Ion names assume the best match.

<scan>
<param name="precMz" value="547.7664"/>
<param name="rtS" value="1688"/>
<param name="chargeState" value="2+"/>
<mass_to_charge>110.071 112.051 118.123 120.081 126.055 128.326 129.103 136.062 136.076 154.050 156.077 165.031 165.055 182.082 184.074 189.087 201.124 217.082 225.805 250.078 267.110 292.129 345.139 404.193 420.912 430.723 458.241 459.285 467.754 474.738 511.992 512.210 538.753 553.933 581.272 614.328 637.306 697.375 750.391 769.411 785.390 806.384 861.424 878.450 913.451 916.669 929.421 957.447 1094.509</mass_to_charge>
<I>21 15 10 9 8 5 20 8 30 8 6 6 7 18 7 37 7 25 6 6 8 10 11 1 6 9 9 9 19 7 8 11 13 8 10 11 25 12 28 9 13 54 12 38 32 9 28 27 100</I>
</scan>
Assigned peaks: y1 182.082 | y5 637.306 | y6 750.391 | y7 878.450 | b2 217.082 | b3 345.139 | b5 614.328 | b7 785.390 | b8 913.451 | y2-H2O 292.129 | y7-NH3 861.424 | a2 189.087 | imm. Y 136.076
Matches:
- SEQLRNGQY [secure, 99%]
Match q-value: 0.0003; Protein: Chondroitin sulfate N-acetylgalactosaminyltransferase 1 (CSGALNACT1, Q8TDX6); Order not shown by the fragments: S1-E2, N6-G7

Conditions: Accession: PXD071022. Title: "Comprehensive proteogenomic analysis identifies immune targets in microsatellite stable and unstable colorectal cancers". Material from Homo sapiens was analysed. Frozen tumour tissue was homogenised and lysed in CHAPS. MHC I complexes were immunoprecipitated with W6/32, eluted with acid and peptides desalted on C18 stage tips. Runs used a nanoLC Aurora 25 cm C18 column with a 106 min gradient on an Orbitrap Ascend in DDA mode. The sample: material: primary tumor tissue (large intestine); clinical group: colorectal adenocarcinoma; extract: HLA class I peptides (W6/32 immunoprecipitation). Take into account that no protease digestion was applied to these peptides. MS used: Orbitrap Ascend.